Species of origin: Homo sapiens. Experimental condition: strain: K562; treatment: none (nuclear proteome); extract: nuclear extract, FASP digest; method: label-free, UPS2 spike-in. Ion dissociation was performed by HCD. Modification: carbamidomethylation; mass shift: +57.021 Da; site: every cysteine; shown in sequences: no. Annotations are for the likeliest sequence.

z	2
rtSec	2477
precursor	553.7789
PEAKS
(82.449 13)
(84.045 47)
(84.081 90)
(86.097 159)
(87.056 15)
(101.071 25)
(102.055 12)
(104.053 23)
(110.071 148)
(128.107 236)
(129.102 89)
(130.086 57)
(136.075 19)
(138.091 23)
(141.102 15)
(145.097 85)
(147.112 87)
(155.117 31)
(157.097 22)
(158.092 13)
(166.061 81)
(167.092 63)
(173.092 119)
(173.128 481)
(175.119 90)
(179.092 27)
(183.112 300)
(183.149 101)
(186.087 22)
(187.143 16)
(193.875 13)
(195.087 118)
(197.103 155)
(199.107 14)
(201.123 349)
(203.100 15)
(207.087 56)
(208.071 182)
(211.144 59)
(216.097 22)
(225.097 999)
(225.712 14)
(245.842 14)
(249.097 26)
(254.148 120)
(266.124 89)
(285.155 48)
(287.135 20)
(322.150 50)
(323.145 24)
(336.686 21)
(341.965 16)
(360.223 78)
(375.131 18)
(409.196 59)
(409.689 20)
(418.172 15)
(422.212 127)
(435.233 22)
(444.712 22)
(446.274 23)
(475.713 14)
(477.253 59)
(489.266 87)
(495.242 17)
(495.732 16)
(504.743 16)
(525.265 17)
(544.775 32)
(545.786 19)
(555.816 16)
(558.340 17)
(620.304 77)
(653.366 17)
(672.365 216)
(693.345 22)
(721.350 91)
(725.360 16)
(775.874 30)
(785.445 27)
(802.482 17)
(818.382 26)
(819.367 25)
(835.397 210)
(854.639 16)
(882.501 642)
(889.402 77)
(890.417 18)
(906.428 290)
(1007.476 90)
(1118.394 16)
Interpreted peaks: 84.045 Imm-E-H2O, 84.081 Imm-K-NH3, 87.056 Imm-N, 102.055 Imm-E, 104.053 Imm-M, 129.102 y(1)-H2O, 130.086 y(1)-NH3, 147.112 y(1), 173.128 a(2), 183.112 b(2)-H2O, 201.123 b(2), 254.148 b(3)-H2O, 287.135 int TAN, 360.223 y(3), 375.131 int MEN, 409.196 y(7)-H2O^2, 409.689 y(7)-NH3^2, 418.172 int ANTM, 444.712 y(8)-H2O^2, 489.266 y(4), 495.242 y(9)-H2O^2, 495.732 y(9)-NH3^2, 544.775 parent-H2O^2, 620.304 y(5), 721.350 y(6), 835.397 y(7), 889.402 y(8)-NH3, 906.428 y(8), 1007.476 y(9)
First choice: VTANTMENVK [99%]
PTMs: none
Formula: C45H79N13O17S
Monoisotopic mass: 1105.5438 Da
Share of listed intensity explained: 38%
Protein's organism: Homo sapiens
Measured neutral mass: 1105.543 Da